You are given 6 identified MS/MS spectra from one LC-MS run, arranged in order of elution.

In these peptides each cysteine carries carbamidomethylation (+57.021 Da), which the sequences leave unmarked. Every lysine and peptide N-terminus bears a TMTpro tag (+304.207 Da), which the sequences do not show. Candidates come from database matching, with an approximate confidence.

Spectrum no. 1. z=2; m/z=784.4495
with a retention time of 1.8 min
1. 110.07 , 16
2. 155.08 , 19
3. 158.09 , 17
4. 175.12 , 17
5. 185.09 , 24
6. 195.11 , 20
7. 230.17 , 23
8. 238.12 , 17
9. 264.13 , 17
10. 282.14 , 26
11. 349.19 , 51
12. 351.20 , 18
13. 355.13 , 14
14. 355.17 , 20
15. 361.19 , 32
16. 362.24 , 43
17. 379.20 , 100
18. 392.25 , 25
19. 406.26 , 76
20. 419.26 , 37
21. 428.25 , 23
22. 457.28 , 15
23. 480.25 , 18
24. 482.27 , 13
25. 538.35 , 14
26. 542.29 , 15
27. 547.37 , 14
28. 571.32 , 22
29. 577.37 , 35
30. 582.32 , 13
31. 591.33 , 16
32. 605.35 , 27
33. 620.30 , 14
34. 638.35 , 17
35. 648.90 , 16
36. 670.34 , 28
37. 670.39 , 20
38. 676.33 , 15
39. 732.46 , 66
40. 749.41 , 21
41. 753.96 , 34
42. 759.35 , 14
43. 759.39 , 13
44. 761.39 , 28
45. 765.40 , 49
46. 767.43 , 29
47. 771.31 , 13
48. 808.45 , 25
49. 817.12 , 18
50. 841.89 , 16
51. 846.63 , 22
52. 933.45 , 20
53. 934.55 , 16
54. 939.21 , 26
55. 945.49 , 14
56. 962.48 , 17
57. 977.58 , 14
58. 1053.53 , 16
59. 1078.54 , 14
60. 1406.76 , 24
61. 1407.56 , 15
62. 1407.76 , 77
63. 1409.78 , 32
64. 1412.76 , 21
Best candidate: NSVGSSPPSK
Probability: 90%
Modifications: only the fixed ones | Cleavages seen: 5 of 9 | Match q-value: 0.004 | Measured neutral mass: 1566.884 Da | Order taken from the database: S2-V3, G4-S5, S9-K10
Peak annotations:
1. 110.07 , 16 [?]
2. 155.08 , 19 [?]
3. 158.09 , 17 [?]
4. 175.12 , 17 [?]
5. 185.09 , 24 [?]
6. 195.11 , 20 [?]
7. 230.17 , 23 [?]
8. 238.12 , 17 [?]
9. 264.13 , 17 [?]
10. 282.14 , 26 [?]
11. 349.19 , 51 [?]
12. 351.20 , 18 [?]
13. 355.13 , 14 [?]
14. 355.17 , 20 [?]
15. 361.19 , 32 [?]
16. 362.24 , 43 [?]
17. 379.20 , 100 [?]
18. 392.25 , 25 [?]
19. 406.26 , 76 [?]
20. 419.26 , 37 [b1]
21. 428.25 , 23 [?]
22. 457.28 , 15 [?]
23. 480.25 , 18 [?]
24. 482.27 , 13 [y7++]
25. 538.35 , 14 [y2]
26. 542.29 , 15 [?]
27. 547.37 , 14 [?]
28. 571.32 , 22 [?]
29. 577.37 , 35 [a3]
30. 582.32 , 13 [?]
31. 591.33 , 16 [?]
32. 605.35 , 27 [b3]
33. 620.30 , 14 [?]
34. 638.35 , 17 [?]
35. 648.90 , 16 [?]
36. 670.34 , 28 [?]
37. 670.39 , 20 [?]
38. 676.33 , 15 [?]
39. 732.46 , 66 [y4]
40. 749.41 , 21 [b5]
41. 753.96 , 34 [?]
42. 759.35 , 14 [?]
43. 759.39 , 13 [?]
44. 761.39 , 28 [?]
45. 765.40 , 49 [?]
46. 767.43 , 29 [?]
47. 771.31 , 13 [?]
48. 808.45 , 25 [?]
49. 817.12 , 18 [?]
50. 841.89 , 16 [?]
51. 846.63 , 22 [?]
52. 933.45 , 20 [?]
53. 934.55 , 16 [?]
54. 939.21 , 26 [?]
55. 945.49 , 14 [?]
56. 962.48 , 17 [?]
57. 977.58 , 14 [?]
58. 1053.53 , 16 [?]
59. 1078.54 , 14 [?]
60. 1406.76 , 24 [?]
61. 1407.56 , 15 [?]
62. 1407.76 , 77 [?]
63. 1409.78 , 32 [?]
64. 1412.76 , 21 [?]

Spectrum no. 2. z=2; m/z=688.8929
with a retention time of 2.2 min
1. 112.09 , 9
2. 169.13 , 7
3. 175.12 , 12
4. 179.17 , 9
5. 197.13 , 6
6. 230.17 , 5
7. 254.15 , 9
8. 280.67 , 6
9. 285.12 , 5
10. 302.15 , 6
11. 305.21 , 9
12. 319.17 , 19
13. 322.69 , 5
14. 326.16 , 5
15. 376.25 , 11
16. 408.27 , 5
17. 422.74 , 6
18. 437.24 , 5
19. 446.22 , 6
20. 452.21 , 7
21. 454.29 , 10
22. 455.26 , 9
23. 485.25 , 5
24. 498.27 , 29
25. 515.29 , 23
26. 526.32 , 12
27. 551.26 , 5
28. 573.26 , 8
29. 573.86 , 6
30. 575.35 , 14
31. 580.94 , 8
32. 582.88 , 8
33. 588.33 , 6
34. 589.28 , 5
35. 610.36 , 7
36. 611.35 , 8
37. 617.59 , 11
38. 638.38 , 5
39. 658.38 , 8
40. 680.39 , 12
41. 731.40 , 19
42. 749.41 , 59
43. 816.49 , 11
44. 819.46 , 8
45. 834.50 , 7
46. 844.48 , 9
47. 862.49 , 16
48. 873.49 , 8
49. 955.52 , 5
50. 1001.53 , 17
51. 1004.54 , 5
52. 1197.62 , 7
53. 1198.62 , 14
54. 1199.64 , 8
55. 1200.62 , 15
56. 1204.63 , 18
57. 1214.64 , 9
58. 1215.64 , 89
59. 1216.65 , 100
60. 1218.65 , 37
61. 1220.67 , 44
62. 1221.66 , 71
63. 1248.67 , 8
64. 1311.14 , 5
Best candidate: AQASSIPVGSR
Probability: 99%
Modifications: only the fixed ones | Cleavages seen: 7 of 10 | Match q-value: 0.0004 | Measured neutral mass: 1375.771 Da | Order taken from the database: P7-V8, G9-S10
Peak annotations:
1. 112.09 , 9 [R-NH3 immonium]
2. 169.13 , 7 [?]
3. 175.12 , 12 [y1]
4. 179.17 , 9 [?]
5. 197.13 , 6 [?]
6. 230.17 , 5 [?]
7. 254.15 , 9 [int. PVG]
8. 280.67 , 6 [?]
9. 285.12 , 5 [?]
10. 302.15 , 6 [y3-NH3]
11. 305.21 , 9 [intact tag]
12. 319.17 , 19 [y3]
13. 322.69 , 5 [?]
14. 326.16 , 5 [?]
15. 376.25 , 11 [b1]
16. 408.27 , 5 [?]
17. 422.74 , 6 [?]
18. 437.24 , 5 [y9++]
19. 446.22 , 6 [?]
20. 452.21 , 7 [?]
21. 454.29 , 10 [?]
22. 455.26 , 9 [?]
23. 485.25 , 5 [?]
24. 498.27 , 29 [y5-NH3]
25. 515.29 , 23 [y5]
26. 526.32 , 12 [?]
27. 551.26 , 5 [?]
28. 573.26 , 8 [?]
29. 573.86 , 6 [?]
30. 575.35 , 14 [b3]
31. 580.94 , 8 [?]
32. 582.88 , 8 [?]
33. 588.33 , 6 [?]
34. 589.28 , 5 [?]
35. 610.36 , 7 [y6-H2O]
36. 611.35 , 8 [y6-NH3]
37. 617.59 , 11 [?]
38. 638.38 , 5 [?]
39. 658.38 , 8 [?]
40. 680.39 , 12 [prec-NH3++]
41. 731.40 , 19 [b5-H2O]
42. 749.41 , 59 [b5]
43. 816.49 , 11 [?]
44. 819.46 , 8 [?]
45. 834.50 , 7 [a6]
46. 844.48 , 9 [b6-H2O]
47. 862.49 , 16 [b6]
48. 873.49 , 8 [y9]
49. 955.52 , 5 [?]
50. 1001.53 , 17 [y10]
51. 1004.54 , 5 [?]
52. 1197.62 , 7 [?]
53. 1198.62 , 14 [?]
54. 1199.64 , 8 [?]
55. 1200.62 , 15 [?]
56. 1204.63 , 18 [?]
57. 1214.64 , 9 [?]
58. 1215.64 , 89 [?]
59. 1216.65 , 100 [?]
60. 1218.65 , 37 [?]
61. 1220.67 , 44 [?]
62. 1221.66 , 71 [?]
63. 1248.67 , 8 [?]
64. 1311.14 , 5 [?]

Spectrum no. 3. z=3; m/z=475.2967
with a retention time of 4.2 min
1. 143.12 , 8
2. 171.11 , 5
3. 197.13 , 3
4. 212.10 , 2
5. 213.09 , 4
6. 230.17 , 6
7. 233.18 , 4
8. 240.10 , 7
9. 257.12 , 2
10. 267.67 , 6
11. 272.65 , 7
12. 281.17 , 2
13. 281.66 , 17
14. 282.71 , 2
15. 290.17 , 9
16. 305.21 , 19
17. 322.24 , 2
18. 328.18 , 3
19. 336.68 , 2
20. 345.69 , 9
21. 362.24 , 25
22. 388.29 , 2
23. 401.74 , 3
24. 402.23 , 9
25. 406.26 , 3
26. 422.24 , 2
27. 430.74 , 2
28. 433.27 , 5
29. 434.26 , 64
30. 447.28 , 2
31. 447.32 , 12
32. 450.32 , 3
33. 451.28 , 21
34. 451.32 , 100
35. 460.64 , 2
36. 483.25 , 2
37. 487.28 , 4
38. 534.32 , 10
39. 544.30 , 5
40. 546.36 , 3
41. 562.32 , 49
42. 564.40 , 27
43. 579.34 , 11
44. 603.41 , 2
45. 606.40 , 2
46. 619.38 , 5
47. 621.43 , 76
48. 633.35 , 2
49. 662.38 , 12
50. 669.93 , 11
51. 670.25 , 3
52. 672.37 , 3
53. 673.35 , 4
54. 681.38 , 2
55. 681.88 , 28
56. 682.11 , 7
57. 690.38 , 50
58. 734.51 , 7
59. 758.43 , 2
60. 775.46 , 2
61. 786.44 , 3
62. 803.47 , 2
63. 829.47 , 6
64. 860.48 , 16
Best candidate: EQQLGLK
Probability: 99%
Modifications: only the fixed ones | Cleavages seen: 6 of 6 | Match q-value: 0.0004 | Measured neutral mass: 1422.868 Da | Order taken from the database: none
Peak annotations:
1. 143.12 , 8 [int. LG-CO]
2. 171.11 , 5 [int. LG]
3. 197.13 , 3 [?]
4. 212.10 , 2 [?]
5. 213.09 , 4 [?]
6. 230.17 , 6 [?]
7. 233.18 , 4 [?]
8. 240.10 , 7 [?]
9. 257.12 , 2 [int. QQ]
10. 267.67 , 6 [?]
11. 272.65 , 7 [?]
12. 281.17 , 2 [?]
13. 281.66 , 17 [?]
14. 282.71 , 2 [y2++]
15. 290.17 , 9 [?]
16. 305.21 , 19 [intact tag]
17. 322.24 , 2 [?]
18. 328.18 , 3 [?]
19. 336.68 , 2 [?]
20. 345.69 , 9 [?]
21. 362.24 , 25 [?]
22. 388.29 , 2 [?]
23. 401.74 , 3 [?]
24. 402.23 , 9 [?]
25. 406.26 , 3 [a1]
26. 422.24 , 2 [?]
27. 430.74 , 2 [?]
28. 433.27 , 5 [?]
29. 434.26 , 64 [b1]
30. 447.28 , 2 [?]
31. 447.32 , 12 [?]
32. 450.32 , 3 [?]
33. 451.28 , 21 [?]
34. 451.32 , 100 [y1]
35. 460.64 , 2 [?]
36. 483.25 , 2 [?]
37. 487.28 , 4 [?]
38. 534.32 , 10 [a2]
39. 544.30 , 5 [b2-H2O]
40. 546.36 , 3 [?]
41. 562.32 , 49 [b2]
42. 564.40 , 27 [y2]
43. 579.34 , 11 [?]
44. 603.41 , 2 [y3-H2O]
45. 606.40 , 2 [?]
46. 619.38 , 5 [?]
47. 621.43 , 76 [y3]
48. 633.35 , 2 [?]
49. 662.38 , 12 [a3]
50. 669.93 , 11 [?]
51. 670.25 , 3 [?]
52. 672.37 , 3 [b3-H2O]
53. 673.35 , 4 [b3-NH3]
54. 681.38 , 2 [?]
55. 681.88 , 28 [?]
56. 682.11 , 7 [?]
57. 690.38 , 50 [b3]
58. 734.51 , 7 [y4]
59. 758.43 , 2 [?]
60. 775.46 , 2 [?]
61. 786.44 , 3 [b4-NH3]
62. 803.47 , 2 [?]
63. 829.47 , 6 [?]
64. 860.48 , 16 [b5]

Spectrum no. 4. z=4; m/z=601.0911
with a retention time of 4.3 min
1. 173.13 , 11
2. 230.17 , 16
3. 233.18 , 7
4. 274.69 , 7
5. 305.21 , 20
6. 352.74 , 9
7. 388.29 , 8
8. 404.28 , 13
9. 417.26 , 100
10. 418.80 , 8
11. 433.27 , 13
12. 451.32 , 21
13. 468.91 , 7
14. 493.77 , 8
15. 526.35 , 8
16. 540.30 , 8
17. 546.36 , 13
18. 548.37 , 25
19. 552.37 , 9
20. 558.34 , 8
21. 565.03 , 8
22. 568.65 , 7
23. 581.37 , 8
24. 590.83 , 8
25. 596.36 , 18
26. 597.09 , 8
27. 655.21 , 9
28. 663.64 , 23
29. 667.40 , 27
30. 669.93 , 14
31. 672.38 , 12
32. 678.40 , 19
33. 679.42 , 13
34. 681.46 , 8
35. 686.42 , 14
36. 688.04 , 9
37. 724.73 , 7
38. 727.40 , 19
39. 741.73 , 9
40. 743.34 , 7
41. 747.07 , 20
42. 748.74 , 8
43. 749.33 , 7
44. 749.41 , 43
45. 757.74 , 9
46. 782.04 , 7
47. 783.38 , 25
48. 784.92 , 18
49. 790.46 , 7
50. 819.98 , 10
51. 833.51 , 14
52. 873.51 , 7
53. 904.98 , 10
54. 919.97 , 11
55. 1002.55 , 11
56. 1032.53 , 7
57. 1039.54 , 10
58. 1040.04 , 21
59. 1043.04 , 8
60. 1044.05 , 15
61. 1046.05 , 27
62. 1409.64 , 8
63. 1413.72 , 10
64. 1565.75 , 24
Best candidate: VKPEEMMDERPK
Probability: 99%
Modifications: only the fixed ones | Cleavages seen: 9 of 11 | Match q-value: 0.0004 | Measured neutral mass: 2400.335 Da | Order taken from the database: P3-E5
Peak annotations:
1. 173.13 , 11 [?]
2. 230.17 , 16 [?]
3. 233.18 , 7 [?]
4. 274.69 , 7 [y2++]
5. 305.21 , 20 [intact tag]
6. 352.74 , 9 [y3++]
7. 388.29 , 8 [?]
8. 404.28 , 13 [b1]
9. 417.26 , 100 [y4++]
10. 418.80 , 8 [b2++]
11. 433.27 , 13 [?]
12. 451.32 , 21 [y1]
13. 468.91 , 7 [?]
14. 493.77 , 8 [?]
15. 526.35 , 8 [?]
16. 540.30 , 8 [y6++]
17. 546.36 , 13 [?]
18. 548.37 , 25 [y2]
19. 552.37 , 9 [?]
20. 558.34 , 8 [?]
21. 565.03 , 8 [?]
22. 568.65 , 7 [?]
23. 581.37 , 8 [?]
24. 590.83 , 8 [?]
25. 596.36 , 18 [b5++]
26. 597.09 , 8 [?]
27. 655.21 , 9 [?]
28. 663.64 , 23 [?]
29. 667.40 , 27 [?]
30. 669.93 , 14 [?]
31. 672.38 , 12 [?]
32. 678.40 , 19 [?]
33. 679.42 , 13 [?]
34. 681.46 , 8 [?]
35. 686.42 , 14 [?]
36. 688.04 , 9 [?]
37. 724.73 , 7 [?]
38. 727.40 , 19 [b7++]
39. 741.73 , 9 [?]
40. 743.34 , 7 [?]
41. 747.07 , 20 [?]
42. 748.74 , 8 [?]
43. 749.33 , 7 [?]
44. 749.41 , 43 [?]
45. 757.74 , 9 [?]
46. 782.04 , 7 [?]
47. 783.38 , 25 [y10++]
48. 784.92 , 18 [b8++]
49. 790.46 , 7 [?]
50. 819.98 , 10 [?]
51. 833.51 , 14 [y4]
52. 873.51 , 7 [?]
53. 904.98 , 10 [?]
54. 919.97 , 11 [?]
55. 1002.55 , 11 [?]
56. 1032.53 , 7 [?]
57. 1039.54 , 10 [?]
58. 1040.04 , 21 [?]
59. 1043.04 , 8 [?]
60. 1044.05 , 15 [?]
61. 1046.05 , 27 [?]
62. 1409.64 , 8 [?]
63. 1413.72 , 10 [?]
64. 1565.75 , 24 [y10]

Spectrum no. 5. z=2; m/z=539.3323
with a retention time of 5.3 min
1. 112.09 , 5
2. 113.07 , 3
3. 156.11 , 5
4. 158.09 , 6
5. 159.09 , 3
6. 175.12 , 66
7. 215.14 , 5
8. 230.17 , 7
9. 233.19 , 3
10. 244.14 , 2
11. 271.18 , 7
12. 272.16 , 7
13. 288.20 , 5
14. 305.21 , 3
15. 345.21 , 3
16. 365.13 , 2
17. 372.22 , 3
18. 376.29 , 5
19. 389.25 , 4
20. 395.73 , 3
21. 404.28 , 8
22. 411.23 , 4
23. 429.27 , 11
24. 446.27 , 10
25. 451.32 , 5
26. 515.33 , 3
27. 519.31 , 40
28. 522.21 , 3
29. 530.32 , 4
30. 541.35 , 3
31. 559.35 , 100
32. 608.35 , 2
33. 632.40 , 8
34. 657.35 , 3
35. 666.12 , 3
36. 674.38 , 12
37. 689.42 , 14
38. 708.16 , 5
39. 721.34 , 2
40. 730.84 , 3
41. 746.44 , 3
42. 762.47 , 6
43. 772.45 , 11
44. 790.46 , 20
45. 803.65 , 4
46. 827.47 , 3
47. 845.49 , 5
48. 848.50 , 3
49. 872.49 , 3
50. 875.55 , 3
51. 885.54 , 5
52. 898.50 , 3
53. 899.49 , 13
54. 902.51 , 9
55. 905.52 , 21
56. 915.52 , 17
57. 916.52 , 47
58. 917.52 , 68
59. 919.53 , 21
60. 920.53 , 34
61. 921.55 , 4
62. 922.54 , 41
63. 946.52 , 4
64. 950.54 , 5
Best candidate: VDLGTLR
Probability: 99%
Modifications: only the fixed ones | Cleavages seen: 6 of 6 | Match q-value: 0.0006 | Measured neutral mass: 1076.650 Da | Order taken from the database: none
Peak annotations:
1. 112.09 , 5 [R-NH3 immonium]
2. 113.07 , 3 [?]
3. 156.11 , 5 [?]
4. 158.09 , 6 [y1-NH3]
5. 159.09 , 3 [?]
6. 175.12 , 66 [y1]
7. 215.14 , 5 [int. TL]
8. 230.17 , 7 [?]
9. 233.19 , 3 [?]
10. 244.14 , 2 [?]
11. 271.18 , 7 [y2-NH3]
12. 272.16 , 7 [int. LGT]
13. 288.20 , 5 [y2]
14. 305.21 , 3 [intact tag]
15. 345.21 , 3 [?]
16. 365.13 , 2 [?]
17. 372.22 , 3 [y3-NH3]
18. 376.29 , 5 [a1]
19. 389.25 , 4 [y3]
20. 395.73 , 3 [?]
21. 404.28 , 8 [b1]
22. 411.23 , 4 [?]
23. 429.27 , 11 [?]
24. 446.27 , 10 [y4]
25. 451.32 , 5 [?]
26. 515.33 , 3 [?]
27. 519.31 , 40 [b2]
28. 522.21 , 3 [?]
29. 530.32 , 4 [prec-H2O++]
30. 541.35 , 3 [y5-H2O]
31. 559.35 , 100 [y5]
32. 608.35 , 2 [?]
33. 632.40 , 8 [b3]
34. 657.35 , 3 [y6-NH3]
35. 666.12 , 3 [?]
36. 674.38 , 12 [y6]
37. 689.42 , 14 [b4]
38. 708.16 , 5 [?]
39. 721.34 , 2 [?]
40. 730.84 , 3 [?]
41. 746.44 , 3 [?]
42. 762.47 , 6 [?]
43. 772.45 , 11 [b5-H2O]
44. 790.46 , 20 [b5]
45. 803.65 , 4 [?]
46. 827.47 , 3 [?]
47. 845.49 , 5 [?]
48. 848.50 , 3 [?]
49. 872.49 , 3 [?]
50. 875.55 , 3 [?]
51. 885.54 , 5 [b6-H2O]
52. 898.50 , 3 [?]
53. 899.49 , 13 [?]
54. 902.51 , 9 [?]
55. 905.52 , 21 [?]
56. 915.52 , 17 [?]
57. 916.52 , 47 [?]
58. 917.52 , 68 [?]
59. 919.53 , 21 [?]
60. 920.53 , 34 [?]
61. 921.55 , 4 [?]
62. 922.54 , 41 [?]
63. 946.52 , 4 [?]
64. 950.54 , 5 [?]

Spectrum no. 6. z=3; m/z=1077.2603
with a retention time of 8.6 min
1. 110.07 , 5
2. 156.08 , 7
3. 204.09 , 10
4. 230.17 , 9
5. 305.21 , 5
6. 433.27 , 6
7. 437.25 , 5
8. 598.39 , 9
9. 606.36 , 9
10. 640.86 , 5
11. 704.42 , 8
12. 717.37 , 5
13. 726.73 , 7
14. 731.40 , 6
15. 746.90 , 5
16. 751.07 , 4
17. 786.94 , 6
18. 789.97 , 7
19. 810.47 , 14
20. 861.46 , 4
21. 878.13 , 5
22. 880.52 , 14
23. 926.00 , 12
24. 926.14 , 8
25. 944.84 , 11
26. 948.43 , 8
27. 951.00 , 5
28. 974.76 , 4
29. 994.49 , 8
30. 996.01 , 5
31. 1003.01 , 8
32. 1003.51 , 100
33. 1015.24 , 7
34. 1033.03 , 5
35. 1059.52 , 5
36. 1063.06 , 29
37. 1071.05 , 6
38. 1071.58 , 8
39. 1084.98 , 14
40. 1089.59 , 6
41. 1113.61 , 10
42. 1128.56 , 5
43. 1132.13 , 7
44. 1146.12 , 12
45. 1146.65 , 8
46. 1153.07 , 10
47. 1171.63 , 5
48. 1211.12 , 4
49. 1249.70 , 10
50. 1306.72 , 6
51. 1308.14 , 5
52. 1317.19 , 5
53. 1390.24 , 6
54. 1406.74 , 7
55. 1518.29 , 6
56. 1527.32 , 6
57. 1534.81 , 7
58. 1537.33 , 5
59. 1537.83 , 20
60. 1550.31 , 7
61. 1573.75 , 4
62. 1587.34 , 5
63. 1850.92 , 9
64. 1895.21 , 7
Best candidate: IAEDDGKPRPAFSNALEPDFK
Probability: 90%
Modifications: only the fixed ones | Cleavages seen: 7 of 20 | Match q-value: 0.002 | Measured neutral mass: 3228.759 Da | Order taken from the database: A2-E3, D4-A15, P18-D19
Peak annotations:
1. 110.07 , 5 [?]
2. 156.08 , 7 [?]
3. 204.09 , 10 [?]
4. 230.17 , 9 [?]
5. 305.21 , 5 [?]
6. 433.27 , 6 [?]
7. 437.25 , 5 [?]
8. 598.39 , 9 [y2]
9. 606.36 , 9 [?]
10. 640.86 , 5 [?]
11. 704.42 , 8 [?]
12. 717.37 , 5 [?]
13. 726.73 , 7 [?]
14. 731.40 , 6 [?]
15. 746.90 , 5 [?]
16. 751.07 , 4 [?]
17. 786.94 , 6 [b9-H2O++]
18. 789.97 , 7 [?]
19. 810.47 , 14 [y4]
20. 861.46 , 4 [?]
21. 878.13 , 5 [?]
22. 880.52 , 14 [?]
23. 926.00 , 12 [?]
24. 926.14 , 8 [?]
25. 944.84 , 11 [?]
26. 948.43 , 8 [?]
27. 951.00 , 5 [?]
28. 974.76 , 4 [?]
29. 994.49 , 8 [?]
30. 996.01 , 5 [?]
31. 1003.01 , 8 [?]
32. 1003.51 , 100 [?]
33. 1015.24 , 7 [?]
34. 1033.03 , 5 [?]
35. 1059.52 , 5 [?]
36. 1063.06 , 29 [?]
37. 1071.05 , 6 [?]
38. 1071.58 , 8 [prec-NH3+++]
39. 1084.98 , 14 [?]
40. 1089.59 , 6 [b15++]
41. 1113.61 , 10 [?]
42. 1128.56 , 5 [?]
43. 1132.13 , 7 [?]
44. 1146.12 , 12 [b16++]
45. 1146.65 , 8 [?]
46. 1153.07 , 10 [?]
47. 1171.63 , 5 [?]
48. 1211.12 , 4 [?]
49. 1249.70 , 10 [?]
50. 1306.72 , 6 [y18++]
51. 1308.14 , 5 [?]
52. 1317.19 , 5 [?]
53. 1390.24 , 6 [b20++]
54. 1406.74 , 7 [y20++]
55. 1518.29 , 6 [?]
56. 1527.32 , 6 [?]
57. 1534.81 , 7 [?]
58. 1537.33 , 5 [?]
59. 1537.83 , 20 [?]
60. 1550.31 , 7 [?]
61. 1573.75 , 4 [?]
62. 1587.34 , 5 [?]
63. 1850.92 , 9 [?]
64. 1895.21 , 7 [?]

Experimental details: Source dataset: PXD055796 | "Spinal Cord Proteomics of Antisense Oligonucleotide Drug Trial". Organism(s): Homo sapiens. The sample: run type: fraction series; material: spinal cord tissue; extract: high-pH reversed-phase peptide fraction; fraction: 86. Enzymatic digestion was performed using trypsin. Spectra were acquired by HCD fragmentation; the instrument was Orbitrap Astral.